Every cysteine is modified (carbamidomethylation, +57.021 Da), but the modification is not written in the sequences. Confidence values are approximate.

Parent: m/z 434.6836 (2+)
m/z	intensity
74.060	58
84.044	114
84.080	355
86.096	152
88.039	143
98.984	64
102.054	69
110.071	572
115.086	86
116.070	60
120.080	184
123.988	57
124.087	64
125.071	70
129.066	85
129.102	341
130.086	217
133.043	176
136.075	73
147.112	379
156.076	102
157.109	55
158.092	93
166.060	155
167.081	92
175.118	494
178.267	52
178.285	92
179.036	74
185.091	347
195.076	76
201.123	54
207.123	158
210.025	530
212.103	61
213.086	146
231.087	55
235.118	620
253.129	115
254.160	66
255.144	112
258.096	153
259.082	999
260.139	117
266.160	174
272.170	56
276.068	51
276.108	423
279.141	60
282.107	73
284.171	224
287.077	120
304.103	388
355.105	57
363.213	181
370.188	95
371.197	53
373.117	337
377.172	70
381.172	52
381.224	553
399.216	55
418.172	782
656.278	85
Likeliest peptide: DPCDPHK [0.99]
Calculated monoisotopic mass: 867.3545 Da; Share of listed intensity explained: 37%; Bond coverage: 6 of 6; Source protein: CCN family member 2 (CCN2, P29279); Order not fixed by the main ion series: none
Identified fragments: 84.080 (imm K-NH3), 88.039 (a_1+), 110.071 (imm H), 129.102 (y_1-H2O+), 130.086 (y_1-NH3+), 133.043 (imm C(cam)), 147.112 (y_1+), 185.091 (a_2+), 195.076 (b_2-H2O+), 213.086 (b_2+), 266.160 (y_2-H2O+), 284.171 (y_2+), 355.105 (b_3-H2O+), 363.213 (y_3-H2O+), 373.117 (b_3+), 377.172 (y_6++), 381.224 (y_3+), 656.278 (y_5+)

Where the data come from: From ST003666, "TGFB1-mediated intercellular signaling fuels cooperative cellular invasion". Sample: Homo sapiens. Sample details: material: conditioned medium; strain: follower subpopulation. Enzymatic digestion was performed using trypsin. Peptides were fragmented with HCD and the spectra were recorded on Thermo Orbitrap Fusion Lumos Tribrid.